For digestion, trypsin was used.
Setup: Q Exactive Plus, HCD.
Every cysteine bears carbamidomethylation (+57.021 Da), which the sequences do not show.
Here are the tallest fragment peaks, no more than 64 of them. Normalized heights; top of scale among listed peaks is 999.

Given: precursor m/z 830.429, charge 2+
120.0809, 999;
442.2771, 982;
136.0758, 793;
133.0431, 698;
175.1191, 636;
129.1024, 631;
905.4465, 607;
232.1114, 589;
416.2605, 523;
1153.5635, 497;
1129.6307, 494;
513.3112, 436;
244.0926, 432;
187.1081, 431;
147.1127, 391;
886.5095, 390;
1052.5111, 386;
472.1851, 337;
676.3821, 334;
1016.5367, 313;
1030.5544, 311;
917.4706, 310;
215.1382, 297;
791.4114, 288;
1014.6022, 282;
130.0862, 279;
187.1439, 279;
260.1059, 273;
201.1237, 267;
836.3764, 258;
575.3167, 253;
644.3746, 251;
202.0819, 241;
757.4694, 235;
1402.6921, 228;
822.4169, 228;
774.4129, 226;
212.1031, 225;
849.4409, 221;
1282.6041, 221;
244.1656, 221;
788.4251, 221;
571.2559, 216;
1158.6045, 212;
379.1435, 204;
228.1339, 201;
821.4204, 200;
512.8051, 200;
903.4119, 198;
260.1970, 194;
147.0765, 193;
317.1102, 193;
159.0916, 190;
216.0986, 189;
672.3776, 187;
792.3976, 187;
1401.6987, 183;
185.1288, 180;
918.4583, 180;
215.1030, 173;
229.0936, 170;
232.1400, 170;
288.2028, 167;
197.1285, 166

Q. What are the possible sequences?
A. SNDTLDKEILDQIR [0.99]

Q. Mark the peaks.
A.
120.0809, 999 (unassigned);
442.2771, 982 (unassigned);
136.0758, 793 (unassigned);
133.0431, 698 (unassigned);
175.1191, 636 (y1);
129.1024, 631 (unassigned);
905.4465, 607 (unassigned);
232.1114, 589 (unassigned);
416.2605, 523 (y3);
1153.5635, 497 (unassigned);
1129.6307, 494 (y9);
513.3112, 436 (unassigned);
244.0926, 432 (unassigned);
187.1081, 431 (unassigned);
147.1127, 391 (unassigned);
886.5095, 390 (y7);
1052.5111, 386 (unassigned);
472.1851, 337 (unassigned);
676.3821, 334 (unassigned);
1016.5367, 313 (unassigned);
1030.5544, 311 (unassigned);
917.4706, 310 (unassigned);
215.1382, 297 (unassigned);
791.4114, 288 (unassigned);
1014.6022, 282 (y8);
130.0862, 279 (unassigned);
187.1439, 279 (unassigned);
260.1059, 273 (unassigned);
201.1237, 267 (unassigned);
836.3764, 258 (unassigned);
575.3167, 253 (unassigned);
644.3746, 251 (y5);
202.0819, 241 (b2);
757.4694, 235 (y6);
1402.6921, 228 (unassigned);
822.4169, 228 (unassigned);
774.4129, 226 (unassigned);
212.1031, 225 (unassigned);
849.4409, 221 (unassigned);
1282.6041, 221 (unassigned);
244.1656, 221 (unassigned);
788.4251, 221 (unassigned);
571.2559, 216 (unassigned);
1158.6045, 212 (unassigned);
379.1435, 204 (unassigned);
228.1339, 201 (unassigned);
821.4204, 200 (p-H2O++);
512.8051, 200 (unassigned);
903.4119, 198 (b8);
260.1970, 194 (unassigned);
147.0765, 193 (unassigned);
317.1102, 193 (b3);
159.0916, 190 (unassigned);
216.0986, 189 (unassigned);
672.3776, 187 (y11++);
792.3976, 187 (unassigned);
1401.6987, 183 (unassigned);
185.1288, 180 (unassigned);
918.4583, 180 (unassigned);
215.1030, 173 (unassigned);
229.0936, 170 (unassigned);
232.1400, 170 (unassigned);
288.2028, 167 (y2);
197.1285, 166 (unassigned)

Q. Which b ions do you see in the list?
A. b2, b3 and b8.

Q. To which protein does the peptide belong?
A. 40S ribosomal protein S8 (GL50803_005845, A8B252, Giardia intestinalis), residues 123 to 136.

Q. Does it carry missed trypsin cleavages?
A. Uncut after K7; total 1.

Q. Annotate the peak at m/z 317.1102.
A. It is b3 at m/z 317.1102: the first 3 residues (SND), charge 1+.